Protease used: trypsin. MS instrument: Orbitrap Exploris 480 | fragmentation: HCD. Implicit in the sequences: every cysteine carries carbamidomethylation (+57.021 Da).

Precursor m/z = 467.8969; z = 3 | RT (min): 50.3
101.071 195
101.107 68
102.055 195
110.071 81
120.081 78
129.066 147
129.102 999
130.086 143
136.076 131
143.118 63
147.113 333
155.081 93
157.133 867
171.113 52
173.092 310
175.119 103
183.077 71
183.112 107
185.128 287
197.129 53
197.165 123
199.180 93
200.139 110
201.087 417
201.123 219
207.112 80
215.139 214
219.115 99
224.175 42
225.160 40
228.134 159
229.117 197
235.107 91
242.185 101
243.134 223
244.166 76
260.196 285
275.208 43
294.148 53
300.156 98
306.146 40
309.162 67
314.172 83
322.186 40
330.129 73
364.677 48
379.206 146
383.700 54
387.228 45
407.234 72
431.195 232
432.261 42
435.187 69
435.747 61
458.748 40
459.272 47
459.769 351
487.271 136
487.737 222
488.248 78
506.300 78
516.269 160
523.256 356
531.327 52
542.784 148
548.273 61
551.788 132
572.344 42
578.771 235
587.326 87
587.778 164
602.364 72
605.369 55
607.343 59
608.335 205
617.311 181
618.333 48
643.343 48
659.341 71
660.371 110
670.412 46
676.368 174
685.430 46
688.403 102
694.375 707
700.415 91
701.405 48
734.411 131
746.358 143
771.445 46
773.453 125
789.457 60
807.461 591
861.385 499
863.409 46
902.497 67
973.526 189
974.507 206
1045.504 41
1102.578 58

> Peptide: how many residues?
13 residues long.

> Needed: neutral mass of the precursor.
Taking the proton mass 1.00728 off the m/z and then multiplying by 3 gives 1400.669 Da.

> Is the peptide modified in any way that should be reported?
No, nothing to report.

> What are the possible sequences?
GAVEAIDETHGFR
Posterior probability: 0.99

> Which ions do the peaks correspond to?
175.12: y1, 322.19: y2, 379.21: y3, 516.27: y4, 617.31: y5, 309.16: y5++, 746.36: y6, 861.39: y7, 431.20: y7++, 487.74: y8++, 1045.50: y9, 523.26: y9++, 587.78: y10++, 129.07: b2, 228.13: b3, 300.16: y5-H2O++, 364.68: y6-H2O++, 578.77: y10-H2O++, 101.07: a2, 200.14: a3, 314.17: internal EAI, 102.06: immonium E, 110.07: immonium H, 120.08: immonium F
Likely interfering peptide: ALIEAELEQQKK (3+), giving 147.11: y1, 185.13: b2, 275.21: y2, 531.33: y4, 660.37: y5, 773.45: y6, 902.50: y7, 973.53: y8, 1102.58: y9